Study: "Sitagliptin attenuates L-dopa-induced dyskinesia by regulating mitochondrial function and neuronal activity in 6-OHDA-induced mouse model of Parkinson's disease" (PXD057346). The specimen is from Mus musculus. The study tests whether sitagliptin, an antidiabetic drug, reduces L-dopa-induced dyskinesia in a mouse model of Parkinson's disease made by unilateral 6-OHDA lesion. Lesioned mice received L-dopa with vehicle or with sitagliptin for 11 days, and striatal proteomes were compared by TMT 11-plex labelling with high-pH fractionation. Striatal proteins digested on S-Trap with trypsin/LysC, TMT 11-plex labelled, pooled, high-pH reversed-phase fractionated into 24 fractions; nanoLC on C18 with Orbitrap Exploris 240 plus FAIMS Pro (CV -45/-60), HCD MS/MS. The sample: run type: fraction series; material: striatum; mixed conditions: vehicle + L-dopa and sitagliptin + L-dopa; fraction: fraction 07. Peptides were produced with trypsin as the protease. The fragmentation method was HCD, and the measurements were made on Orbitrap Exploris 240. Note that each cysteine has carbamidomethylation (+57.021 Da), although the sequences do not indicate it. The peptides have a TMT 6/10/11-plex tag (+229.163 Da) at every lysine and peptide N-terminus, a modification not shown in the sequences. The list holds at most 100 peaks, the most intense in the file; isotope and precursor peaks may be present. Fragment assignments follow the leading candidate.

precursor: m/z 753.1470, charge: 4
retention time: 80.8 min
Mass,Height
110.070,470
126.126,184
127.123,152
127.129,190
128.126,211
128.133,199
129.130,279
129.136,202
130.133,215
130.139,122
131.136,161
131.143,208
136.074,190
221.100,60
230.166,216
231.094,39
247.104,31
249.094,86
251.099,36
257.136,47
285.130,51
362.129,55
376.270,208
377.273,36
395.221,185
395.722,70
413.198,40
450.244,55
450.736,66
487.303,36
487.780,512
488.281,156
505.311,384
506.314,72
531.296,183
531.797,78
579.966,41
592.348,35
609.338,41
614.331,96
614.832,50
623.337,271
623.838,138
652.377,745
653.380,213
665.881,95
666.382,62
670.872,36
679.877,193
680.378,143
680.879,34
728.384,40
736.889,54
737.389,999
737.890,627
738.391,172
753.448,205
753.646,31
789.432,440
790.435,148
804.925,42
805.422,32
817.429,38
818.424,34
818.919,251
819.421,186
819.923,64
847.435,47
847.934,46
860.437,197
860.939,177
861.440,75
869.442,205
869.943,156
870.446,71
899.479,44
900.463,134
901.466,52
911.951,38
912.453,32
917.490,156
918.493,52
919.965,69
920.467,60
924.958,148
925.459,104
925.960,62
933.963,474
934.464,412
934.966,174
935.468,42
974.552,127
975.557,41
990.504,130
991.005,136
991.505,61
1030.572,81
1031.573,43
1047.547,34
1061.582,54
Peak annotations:
b10++	737.389
y3	652.377
b10++ 13C	737.890
b5++	487.780
b13++	933.963
immonium H	110.070
y4	789.432
b13++ 13C	934.464
y2	505.311
reporter ion	129.130
b8++	623.337
b11++	818.919
whole tag	230.166
reporter ion	130.133
y3 13C	653.380
reporter ion	128.126
y1	376.270
reporter ion	131.143
b12++	869.442
reporter ion	129.136
reporter ion	128.133
b12-H2O++	860.437
b9++	679.877
reporter ion	127.129
immonium Y	136.074
b11++ 13C	819.421
y4++	395.221
reporter ion	126.126
b6++	531.296
b12-H2O++ 13C	860.939
b13++ 13C2	934.966
b10++ 13C2	738.391
reporter ion	131.136
b12++ 13C	869.943
y5	917.490
b5++ 13C	488.281
reporter ion	127.123
y4 13C	790.435
b13-H2O++	924.958
b9++ 13C	680.378
b8++ 13C	623.838
b14++ 13C	991.005
y5-NH3	900.463
b14++	990.504
b5	974.552
reporter ion	130.139
b13-H2O++ 13C	925.459
b8-H2O++	614.331
y6	1030.572
b6++ 13C	531.797
b12-H2O++ 13C2	861.440
y2 13C	506.314
b12++ 13C2	870.446
y4++ 13C	395.722
y5-NH3++	450.736
b11++ 13C2	819.923
b13-H2O++ 13C2	925.960
b14++ 13C2	991.505
y5-H2O++	450.244
b6	1061.582
y5 13C	918.493
y5-NH3 13C	901.466
internal-HF	285.130
b8-H2O++ 13C	614.832
internal-HF-CO	257.136
y5-H2O	899.479
y6 13C	1031.573
b13++ 13C3	935.468
b5 13C	975.557
b10-H2O++	728.384
internal-PSID	413.198
internal-TE	231.094
b9-H2O++	670.872
y1 13C	377.273
y2-H2O	487.303
b9++ 13C2	680.879
Possible peptides:
* SQKGDSPSIDYTELLQHFEK [near certain]
Calculated monoisotopic mass: 3008.6064 Da
Share of listed intensity explained: 91%
Bonds covered: 14 of 19
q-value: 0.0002
Protein: Protein VAC14 homolog (Vac14, Q80WQ2)
Protein positions: 738-757
Order not fixed by the main ion series: S1-D5, P7-S8